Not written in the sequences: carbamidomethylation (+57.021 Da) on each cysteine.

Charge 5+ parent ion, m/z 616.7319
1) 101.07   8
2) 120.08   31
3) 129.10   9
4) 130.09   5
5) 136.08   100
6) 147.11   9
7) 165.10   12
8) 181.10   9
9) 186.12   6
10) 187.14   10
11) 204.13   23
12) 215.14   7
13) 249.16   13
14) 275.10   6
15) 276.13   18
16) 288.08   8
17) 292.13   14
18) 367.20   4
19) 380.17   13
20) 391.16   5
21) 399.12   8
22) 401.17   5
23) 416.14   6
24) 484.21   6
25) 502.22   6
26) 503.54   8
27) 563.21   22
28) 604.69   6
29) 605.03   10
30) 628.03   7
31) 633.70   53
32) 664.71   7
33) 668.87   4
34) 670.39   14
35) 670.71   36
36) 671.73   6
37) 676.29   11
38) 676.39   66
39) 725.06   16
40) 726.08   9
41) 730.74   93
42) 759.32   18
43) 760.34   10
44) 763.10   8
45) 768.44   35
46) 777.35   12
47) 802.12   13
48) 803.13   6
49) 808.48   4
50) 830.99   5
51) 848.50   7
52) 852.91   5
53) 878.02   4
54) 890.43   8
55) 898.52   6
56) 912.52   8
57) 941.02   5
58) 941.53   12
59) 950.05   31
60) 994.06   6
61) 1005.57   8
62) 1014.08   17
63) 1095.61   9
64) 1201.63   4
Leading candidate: FQDGDLTLYQSNTILRHLGRTLGLYGK
Confidence: highly likely, 90%
PTMs: none
Theoretical neutral mass: 3078.6251 Da
Precursor error: -0.6 ppm
Explained intensity: 72%
From protein: Glutathione S-transferase P (GSTP1, P09211)
Protein positions: 56-82
Neutral mass: 3078.623 Da
Residues whose order the peaks leave open: F1-Q2, G4-D5, N12-L24
Identified fragments: 101.07 [Imm-Q], 120.08 [Imm-F], 129.10 [y1-H2O], 130.09 [y1-NH3], 136.08 [Imm-Y], 147.11 [y1], 186.12 [y2-H2O], 187.14 [internal LT-CO], 204.13 [y2], 215.14 [internal LT], 276.13 [b2], 288.08 [internal DGD], 292.13 [internal YQ], 367.20 [y3], 391.16 [b3], 416.14 [internal QDGD], 563.21 [b5], 604.69 [y16³⁺], 605.03 [y16³⁺ M+1], 633.70 [y17³⁺], 676.29 [b6], 676.39 [y18³⁺], 730.74 [y19³⁺], 759.32 [b7-H2O], 768.44 [y20³⁺], 777.35 [b7], 802.12 [y21³⁺], 890.43 [b8], 941.53 [y17-NH3²⁺], 950.05 [y17²⁺], 1005.57 [y18-NH3²⁺], 1014.08 [y18²⁺], 1095.61 [y19²⁺]

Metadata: In terms of species, the sample is from Homo sapiens. Enzyme: trypsin. Tandem mass spectra were obtained by HCD.